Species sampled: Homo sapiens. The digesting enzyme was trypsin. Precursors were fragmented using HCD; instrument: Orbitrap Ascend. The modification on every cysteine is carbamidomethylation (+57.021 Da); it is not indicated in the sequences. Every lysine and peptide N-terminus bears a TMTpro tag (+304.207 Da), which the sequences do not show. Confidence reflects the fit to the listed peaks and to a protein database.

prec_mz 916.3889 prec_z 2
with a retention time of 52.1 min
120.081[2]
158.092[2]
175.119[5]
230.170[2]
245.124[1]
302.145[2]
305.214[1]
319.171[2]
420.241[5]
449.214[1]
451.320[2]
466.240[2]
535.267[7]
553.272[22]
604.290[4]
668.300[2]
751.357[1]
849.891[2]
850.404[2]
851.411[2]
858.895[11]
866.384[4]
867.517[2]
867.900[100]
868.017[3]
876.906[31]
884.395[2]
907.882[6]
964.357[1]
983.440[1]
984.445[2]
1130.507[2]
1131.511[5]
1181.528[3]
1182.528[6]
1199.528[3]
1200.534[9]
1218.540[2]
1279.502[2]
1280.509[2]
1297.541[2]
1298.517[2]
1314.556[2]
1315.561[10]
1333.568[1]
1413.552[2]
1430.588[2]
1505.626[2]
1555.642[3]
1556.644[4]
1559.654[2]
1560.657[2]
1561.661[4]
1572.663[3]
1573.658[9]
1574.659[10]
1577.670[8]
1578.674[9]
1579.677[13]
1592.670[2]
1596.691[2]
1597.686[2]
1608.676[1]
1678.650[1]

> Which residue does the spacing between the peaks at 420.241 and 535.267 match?
The gap is 115.026, which matches aspartate (D), residue mass 115.027.

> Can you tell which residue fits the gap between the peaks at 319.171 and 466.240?
That is a gap of 147.069, so it matches phenylalanine (F) (residue mass 147.068).

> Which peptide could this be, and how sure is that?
{"DDS[Phospho]FDSLDSFGSR": "firm, 99%"}

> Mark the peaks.
553.27: y5; 535.27: b2; 907.88: prec-NH3^2; 420.24: b1; 175.12: y1; 866.38: b5-H3PO4; 604.29: b3-H3PO4; 1181.53: b8-H3PO4; 1199.53: y11-H3PO4; 120.08: Imm-F; 1130.51: y10; 158.09: y1-NH3; 1280.51: b8+i; 302.15: y3-NH3; 1314.56: y12-H3PO4; 850.40: y8-H2O; 466.24: y4; 668.30: y6; 319.17: y3; 1279.50: b8; 964.36: b5; 751.36: b4-H3PO4; 305.21: tag ion; 449.21: y4-NH3; 245.12: y2-NH3; 983.44: y9